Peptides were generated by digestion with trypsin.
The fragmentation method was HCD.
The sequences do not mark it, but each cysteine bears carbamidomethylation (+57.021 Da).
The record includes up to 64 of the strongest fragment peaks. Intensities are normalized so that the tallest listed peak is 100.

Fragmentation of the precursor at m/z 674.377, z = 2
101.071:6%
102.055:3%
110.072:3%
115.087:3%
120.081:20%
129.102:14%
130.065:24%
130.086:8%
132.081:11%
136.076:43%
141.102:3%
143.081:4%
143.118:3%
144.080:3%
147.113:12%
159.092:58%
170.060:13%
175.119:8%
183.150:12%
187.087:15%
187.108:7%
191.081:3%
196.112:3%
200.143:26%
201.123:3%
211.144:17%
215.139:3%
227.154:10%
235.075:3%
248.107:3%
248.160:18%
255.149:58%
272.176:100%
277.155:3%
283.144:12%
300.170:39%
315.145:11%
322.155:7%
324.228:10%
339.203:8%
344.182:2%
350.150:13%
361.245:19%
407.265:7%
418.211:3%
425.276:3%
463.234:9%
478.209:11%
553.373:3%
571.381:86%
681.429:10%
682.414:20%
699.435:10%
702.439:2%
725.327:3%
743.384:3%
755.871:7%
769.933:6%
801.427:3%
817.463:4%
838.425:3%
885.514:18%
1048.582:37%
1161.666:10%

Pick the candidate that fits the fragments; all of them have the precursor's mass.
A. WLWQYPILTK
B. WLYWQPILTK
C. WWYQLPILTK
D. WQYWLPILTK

Select B (WLYWQPILTK).

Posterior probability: 0.99
Peak labels:
101.071: imm. Q
129.102: y1-H2O
130.086: y1-NH3
136.076: imm. Y
147.113: y1
159.092: imm. W
183.150: int. PI-CO
211.144: int. PI
215.139: int. LT
248.160: y2
272.176: a2
277.155: int. LY
300.170: b2
315.145: int. WQ
322.155: int. YW-CO
324.228: int. PIL
339.203: int. QPI
350.150: int. YW
361.245: y3
425.276: int. PILT
463.234: b3
478.209: int. YWQ
553.373: y5-H2O
571.381: y5
681.429: y6-H2O
682.414: y6-NH3
699.435: y6
885.514: y7
1048.582: y8
1161.666: y9